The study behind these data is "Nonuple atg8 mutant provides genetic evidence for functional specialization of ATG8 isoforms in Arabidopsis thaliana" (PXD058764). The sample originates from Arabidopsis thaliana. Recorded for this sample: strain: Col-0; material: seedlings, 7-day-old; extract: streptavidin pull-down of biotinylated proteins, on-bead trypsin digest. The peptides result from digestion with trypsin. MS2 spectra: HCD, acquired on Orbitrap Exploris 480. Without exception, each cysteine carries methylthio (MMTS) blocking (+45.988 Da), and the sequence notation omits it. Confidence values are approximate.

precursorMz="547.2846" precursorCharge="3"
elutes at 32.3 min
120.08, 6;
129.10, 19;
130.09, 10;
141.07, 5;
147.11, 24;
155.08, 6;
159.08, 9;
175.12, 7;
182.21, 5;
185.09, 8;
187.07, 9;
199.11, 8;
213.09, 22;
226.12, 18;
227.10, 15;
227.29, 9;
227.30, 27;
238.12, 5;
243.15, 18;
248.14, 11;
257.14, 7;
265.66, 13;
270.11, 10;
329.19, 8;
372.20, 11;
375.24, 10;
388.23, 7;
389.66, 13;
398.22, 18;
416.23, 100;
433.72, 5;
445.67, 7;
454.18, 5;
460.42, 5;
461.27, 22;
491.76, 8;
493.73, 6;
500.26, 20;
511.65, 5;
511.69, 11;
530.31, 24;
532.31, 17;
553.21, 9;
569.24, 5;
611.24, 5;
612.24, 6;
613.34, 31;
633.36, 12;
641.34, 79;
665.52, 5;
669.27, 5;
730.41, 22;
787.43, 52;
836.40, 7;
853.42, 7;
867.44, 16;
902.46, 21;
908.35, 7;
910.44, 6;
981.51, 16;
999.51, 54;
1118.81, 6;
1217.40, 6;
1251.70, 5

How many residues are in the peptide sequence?
The peptide is 17 residues long.

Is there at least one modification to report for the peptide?
None.

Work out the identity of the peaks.
* 147.11 = y1 +K
* 461.27 = y5
* 532.31 = y6 +A
* 633.36 = y7 +T
* 730.41 = y8 +P
* 787.43 = y9 +G
* 902.46 = y10 +D
* 999.51 = y11 +P
* 500.26 = y11^2+
* 329.19 = b3 +RAT
* 416.23 = b4 +S
* 257.14 = b5^2+ +P
* 641.34 = b6 +Q
* 853.42 = b8 +PD
* 910.44 = b9 +G
* 129.10 = y1-H2O
* 130.09 = y1-NH3
* 981.51 = y11-H2O
* 398.22 = b4-H2O
* 248.14 = b5-H2O^2+
* 836.40 = b8-NH3
* 388.23 = a4
* 613.34 = a6
* 155.08 = int(GP)
* 185.09 = int(SP)
* 199.11 = int(PT)
* 213.09 = int(PD)
* 226.12 = int(PQ)
* 270.11 = int(PDG)

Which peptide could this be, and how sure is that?
RATSPQPDGPTAGGSLK
P(correct): 0.99

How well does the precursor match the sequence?
-0.4 ppm, based on a calculated m/z of 547.2848.